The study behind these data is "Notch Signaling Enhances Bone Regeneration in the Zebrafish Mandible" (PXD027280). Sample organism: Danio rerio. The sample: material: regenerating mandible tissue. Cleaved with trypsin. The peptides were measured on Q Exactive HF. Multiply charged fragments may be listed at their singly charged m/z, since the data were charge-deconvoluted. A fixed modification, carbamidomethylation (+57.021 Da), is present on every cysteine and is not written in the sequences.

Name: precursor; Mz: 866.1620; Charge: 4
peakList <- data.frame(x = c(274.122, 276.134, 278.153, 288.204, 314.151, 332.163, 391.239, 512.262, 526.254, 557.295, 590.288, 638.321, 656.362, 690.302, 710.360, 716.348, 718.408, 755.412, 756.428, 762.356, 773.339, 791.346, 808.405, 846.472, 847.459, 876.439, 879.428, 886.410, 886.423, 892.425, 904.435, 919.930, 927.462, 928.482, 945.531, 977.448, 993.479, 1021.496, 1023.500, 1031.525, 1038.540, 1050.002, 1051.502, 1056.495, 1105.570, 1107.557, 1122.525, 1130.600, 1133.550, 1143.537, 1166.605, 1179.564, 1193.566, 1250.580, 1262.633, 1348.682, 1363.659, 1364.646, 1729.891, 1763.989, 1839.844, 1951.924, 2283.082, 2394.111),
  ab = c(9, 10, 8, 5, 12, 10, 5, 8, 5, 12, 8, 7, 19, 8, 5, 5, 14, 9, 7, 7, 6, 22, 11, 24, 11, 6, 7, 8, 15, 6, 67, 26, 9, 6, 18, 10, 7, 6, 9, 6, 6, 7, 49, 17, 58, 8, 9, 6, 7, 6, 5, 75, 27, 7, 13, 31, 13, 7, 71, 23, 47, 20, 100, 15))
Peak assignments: [(278.15, "y2 +MK"), (391.24, "y3 +I"), (927.46, "y8"), (1056.50, "y9 +E"), (1193.57, "y10 +H"), (919.93, "y17 2+"), (1951.92, "y18 +I"), (2283.08, "y21 +PSF"), (690.30, "b5"), (791.35, "b6 +T"), (904.44, "b7 +L"), (1051.50, "b8 +F"), (526.25, "b8 2+"), (1179.56, "b9 +Q"), (590.29, "b9 2+"), (1363.66, "b11 +PS"), (1050.00, "b18 2+"), (879.43, "b23 3+"), (808.41, "y7-H2O"), (1133.55, "y21-NH3 2+"), (2394.11, "y22-NH3"), (773.34, "b6-H2O"), (886.42, "b7-H2O"), (876.44, "a7"), (276.13, "int(FQ)"), (314.15, "int(PSF-H2O)"), (332.16, "int(PSF)")]
Putative peptide: FRCPETLFQPSFIGMESAGIHETTYNGIMK
Confidence in the match: 55%
Other possibilities: FRCPETLFQPSFIGMESAGIHETAYNSIMK (45%)